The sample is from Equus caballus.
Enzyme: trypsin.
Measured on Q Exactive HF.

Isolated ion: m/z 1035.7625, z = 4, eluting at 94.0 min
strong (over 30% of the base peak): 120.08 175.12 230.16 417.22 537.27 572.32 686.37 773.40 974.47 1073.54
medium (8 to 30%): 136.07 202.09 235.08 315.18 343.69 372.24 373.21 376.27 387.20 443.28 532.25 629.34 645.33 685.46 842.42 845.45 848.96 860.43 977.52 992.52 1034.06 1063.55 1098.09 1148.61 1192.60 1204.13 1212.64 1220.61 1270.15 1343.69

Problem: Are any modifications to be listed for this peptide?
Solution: Yes, as follows: a TMT 6/10/11-plex tag on the N-terminus, oxidation on M13 and a TMT 6/10/11-plex tag on K23.

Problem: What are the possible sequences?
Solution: (tmt)-AAAEGGSSNVFSM(ox)FDQTQIQEFK(tmt)EAFTVIDQNR
Estimated probability: 0.99
Other contenders: none close

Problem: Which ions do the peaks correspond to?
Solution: 417.22 = y(3)+; 532.25 = y(4)+; 645.33 = y(5)+; 845.45 = y(7)+; 992.52 = y(8)+; 1063.55 = y(9)+; 1192.60 = y(10)+; 848.96 = y(12)++; 977.52 = y(14)++; 1034.06 = y(15)++; 1098.09 = y(16)++; 1148.61 = y(17)++; 1212.64 = y(18)++; 1270.15 = y(19)++; 1343.69 = y(20)++; 372.24 = b(2)+; 443.28 = b(3)+; 572.32 = b(4)+; 629.34 = b(5)+; 686.37 = b(6)+; 773.40 = b(7)+; 860.43 = b(8)+; 974.47 = b(9)+; 1073.54 = b(10)+; 1220.61 = b(11)+; 1204.13 = y(18)-NH3++; 842.42 = b(8)-H2O+; 120.08 = Imm-F

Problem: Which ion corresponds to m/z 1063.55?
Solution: The ion y(9)+ gives the peak at m/z 1063.55; it corresponds to the last 9 residues (AFTVIDQNR), charge 1+.